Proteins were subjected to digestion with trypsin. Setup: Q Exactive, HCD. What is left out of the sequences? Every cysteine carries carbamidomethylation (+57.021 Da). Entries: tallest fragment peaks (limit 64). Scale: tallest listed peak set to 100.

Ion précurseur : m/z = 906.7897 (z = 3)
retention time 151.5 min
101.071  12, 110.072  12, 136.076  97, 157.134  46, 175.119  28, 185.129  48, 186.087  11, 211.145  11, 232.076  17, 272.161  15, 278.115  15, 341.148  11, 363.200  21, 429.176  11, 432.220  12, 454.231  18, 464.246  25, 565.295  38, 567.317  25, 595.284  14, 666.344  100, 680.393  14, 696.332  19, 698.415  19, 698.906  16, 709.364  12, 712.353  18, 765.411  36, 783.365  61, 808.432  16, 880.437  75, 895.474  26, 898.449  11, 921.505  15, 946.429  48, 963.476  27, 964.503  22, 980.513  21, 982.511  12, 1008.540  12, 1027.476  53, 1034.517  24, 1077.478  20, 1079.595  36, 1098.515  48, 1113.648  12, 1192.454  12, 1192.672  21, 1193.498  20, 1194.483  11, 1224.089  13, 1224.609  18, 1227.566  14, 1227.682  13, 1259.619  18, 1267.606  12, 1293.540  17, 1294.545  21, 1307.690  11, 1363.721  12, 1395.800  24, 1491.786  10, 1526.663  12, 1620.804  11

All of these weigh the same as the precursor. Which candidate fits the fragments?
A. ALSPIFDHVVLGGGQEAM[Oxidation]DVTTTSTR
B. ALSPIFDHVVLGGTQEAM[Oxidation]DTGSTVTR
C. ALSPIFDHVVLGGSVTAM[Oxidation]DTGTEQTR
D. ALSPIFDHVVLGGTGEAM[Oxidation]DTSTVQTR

Answer: A

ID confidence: 0.90
Fragment ions: y1 175.119; y3 363.200; y4 464.246; y5 565.295; y6 666.344; y7 765.411; y8 880.437; y9 1027.476; y10 1098.515; y11 1227.566; y15 1526.663; y23++ 1224.089; y24++ 1267.606; b2 185.129; b3 272.161; b9 980.513; b10 1079.595; b11 1192.672; b14 1363.721; b15 1491.786; y9-CH4SO 963.476; y10-CH4SO 1034.517; b8-H2O++ 432.220; a2 157.134; int(GQ) 186.087; int(PI) 211.145; int(PIFDHV) 709.364; immonium Q 101.071; immonium H 110.072